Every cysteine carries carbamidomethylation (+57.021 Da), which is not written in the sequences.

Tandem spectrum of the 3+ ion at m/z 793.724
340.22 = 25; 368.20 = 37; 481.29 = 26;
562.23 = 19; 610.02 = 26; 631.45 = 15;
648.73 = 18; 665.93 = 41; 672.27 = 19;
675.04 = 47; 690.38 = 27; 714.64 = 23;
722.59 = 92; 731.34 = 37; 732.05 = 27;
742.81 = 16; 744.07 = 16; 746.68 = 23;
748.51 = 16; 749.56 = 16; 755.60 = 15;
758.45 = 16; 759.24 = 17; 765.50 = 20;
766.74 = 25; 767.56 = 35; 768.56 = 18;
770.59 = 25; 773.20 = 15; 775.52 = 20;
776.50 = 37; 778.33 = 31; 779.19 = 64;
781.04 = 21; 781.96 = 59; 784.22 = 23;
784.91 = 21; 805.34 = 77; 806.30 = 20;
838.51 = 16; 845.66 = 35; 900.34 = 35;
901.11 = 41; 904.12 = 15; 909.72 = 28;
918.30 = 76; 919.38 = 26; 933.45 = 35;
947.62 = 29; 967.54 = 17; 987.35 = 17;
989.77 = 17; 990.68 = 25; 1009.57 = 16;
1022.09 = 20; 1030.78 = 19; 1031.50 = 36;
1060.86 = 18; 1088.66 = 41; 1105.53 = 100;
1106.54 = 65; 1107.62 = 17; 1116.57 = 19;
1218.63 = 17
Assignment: LTEEQEKELFTLLDQDQDGK
Probability: 0.90
PTMs: none
Elemental formula: C102H163N25O40
Explained intensity: 35%
Neutral mass: 2378.150 Da
Annotation:
  562.23 y5
  665.93 b11-H2O++
  672.27 y6-H2O
  675.04 b11++
  690.38 y6
  722.59 y18+++ or b12-H2O++
  731.34 b12++
  805.34 y7
  806.30 y7 isotope
  845.66 b14++
  909.72 b15++
  918.30 y8
  919.38 y8 isotope
  987.35 b8
  1022.09 b17-H2O++
  1031.50 y9
  1088.66 b18++

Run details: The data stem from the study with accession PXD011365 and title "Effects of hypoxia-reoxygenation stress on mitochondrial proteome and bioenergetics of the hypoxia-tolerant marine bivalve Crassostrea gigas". In terms of species, the sample is from Magallana gigas. The proteins had been digested by trypsin. Expect fragment mass errors of up to 0.5 m/z.